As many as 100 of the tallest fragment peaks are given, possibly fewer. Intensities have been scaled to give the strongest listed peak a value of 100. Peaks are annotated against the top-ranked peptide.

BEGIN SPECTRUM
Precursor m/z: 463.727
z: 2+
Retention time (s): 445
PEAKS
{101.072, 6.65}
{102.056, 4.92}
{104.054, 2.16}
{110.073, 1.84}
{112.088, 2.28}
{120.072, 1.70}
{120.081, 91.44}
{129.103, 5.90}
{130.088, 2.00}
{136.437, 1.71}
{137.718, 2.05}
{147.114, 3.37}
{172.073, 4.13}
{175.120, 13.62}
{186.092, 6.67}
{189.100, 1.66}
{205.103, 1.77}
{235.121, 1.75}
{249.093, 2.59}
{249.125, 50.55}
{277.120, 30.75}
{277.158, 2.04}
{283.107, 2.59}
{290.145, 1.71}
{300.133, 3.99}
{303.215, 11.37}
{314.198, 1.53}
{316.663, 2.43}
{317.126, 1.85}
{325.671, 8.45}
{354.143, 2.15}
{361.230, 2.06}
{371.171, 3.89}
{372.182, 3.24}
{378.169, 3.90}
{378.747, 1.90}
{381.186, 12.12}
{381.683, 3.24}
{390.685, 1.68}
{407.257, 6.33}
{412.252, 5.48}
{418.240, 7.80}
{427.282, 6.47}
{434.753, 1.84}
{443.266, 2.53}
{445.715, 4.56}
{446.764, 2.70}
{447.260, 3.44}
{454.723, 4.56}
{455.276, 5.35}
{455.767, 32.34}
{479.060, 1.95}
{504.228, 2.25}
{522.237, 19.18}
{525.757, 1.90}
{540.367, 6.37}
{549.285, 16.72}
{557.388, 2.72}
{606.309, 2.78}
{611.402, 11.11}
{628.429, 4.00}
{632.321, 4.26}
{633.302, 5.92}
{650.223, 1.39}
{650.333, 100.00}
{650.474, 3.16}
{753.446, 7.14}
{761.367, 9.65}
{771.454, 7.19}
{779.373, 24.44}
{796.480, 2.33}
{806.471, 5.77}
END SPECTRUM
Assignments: y1 +K at 147.114, y2 +R at 303.215, y3 +D at 418.240, y4 +M at 549.285, y5 +T at 650.333, y5++ at 325.671, y6 +E at 779.373, b2 +FE at 277.120, b3 +T at 378.169, y1-H2O at 129.103, y1-NH3 at 130.088, y5-H2O at 632.321, y5-NH3 at 633.302, y5-H2O++ at 316.663, y6-H2O at 761.367, y6-H2O++ at 381.186, y6-NH3++ at 381.683, a2 at 249.125, precursor-H2O++ at 454.723, int. TMDR at 504.228, imm. E at 102.056, imm. M at 104.054, imm. R-NH3 at 112.088, imm. F at 120.081
Interpretation: FETMDRK
Match probability: 99%
Mods: none
Share of listed intensity explained: 65%
Bonds covered: 6 of 6
Measured neutral mass: 925.439 Da
Order not shown by the fragments: none
Probably mixed in: NGQAILRR (2+, m/z 464.28): b2 at 172.073, y1 at 175.120, b3 at 300.133, b4 at 371.171, y4 at 557.388, y5 at 628.429, b7 at 753.446

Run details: The sample was digested using trypsin. Instrument and fragmentation method: Orbitrap Exploris 480, HCD.